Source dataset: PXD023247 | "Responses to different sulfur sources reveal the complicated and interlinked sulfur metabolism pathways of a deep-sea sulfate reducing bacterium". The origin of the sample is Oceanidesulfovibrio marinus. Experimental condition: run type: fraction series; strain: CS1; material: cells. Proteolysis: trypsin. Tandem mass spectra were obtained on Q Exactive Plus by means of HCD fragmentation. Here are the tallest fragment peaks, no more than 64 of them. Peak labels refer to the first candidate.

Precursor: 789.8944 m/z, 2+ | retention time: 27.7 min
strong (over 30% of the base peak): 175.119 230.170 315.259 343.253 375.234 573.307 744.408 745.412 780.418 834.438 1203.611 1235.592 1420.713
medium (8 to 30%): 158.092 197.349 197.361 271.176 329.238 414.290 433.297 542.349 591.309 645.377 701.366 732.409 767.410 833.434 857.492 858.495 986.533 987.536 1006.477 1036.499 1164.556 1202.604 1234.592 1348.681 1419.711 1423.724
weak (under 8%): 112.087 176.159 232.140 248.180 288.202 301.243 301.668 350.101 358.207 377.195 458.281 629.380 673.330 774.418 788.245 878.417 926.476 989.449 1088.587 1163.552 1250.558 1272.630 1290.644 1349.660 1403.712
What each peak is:
112.087 Imm-R-NH3
158.092 y1-NH3
175.119 y1
230.170 whole tag
301.243 a1
329.238 b1
377.195 y3
458.281 b2
573.307 b3
701.366 b4
878.417 y7
926.476 b6
989.449 y8-NH3
1006.477 y8
Top hit: (+229.16)-VEDQPQFEMAR (confidence 0.99)
Mods: a TMT 6/10/11-plex tag on the N-terminus; Error: +2.0 ppm; Explained intensity: 25%; Protein: Diguanylate phosphodiesterase (DQK91_12630, A0A6P1ZHB6); Protein positions: 157-167; Species: Oceanidesulfovibrio marinus; Measured neutral mass: 1577.774 Da
Apparently also in the isolation window: (+229.16)-IAQSDIETDSLR (2+, m/z 788.92): y2 288.202, y3 375.234, b2 414.290, b3 542.349, y5 591.309, b4 629.380, b5 744.408, y7 833.434, b6 857.492, b7 986.533, y10 1163.552, b9 1202.604, y11 1234.592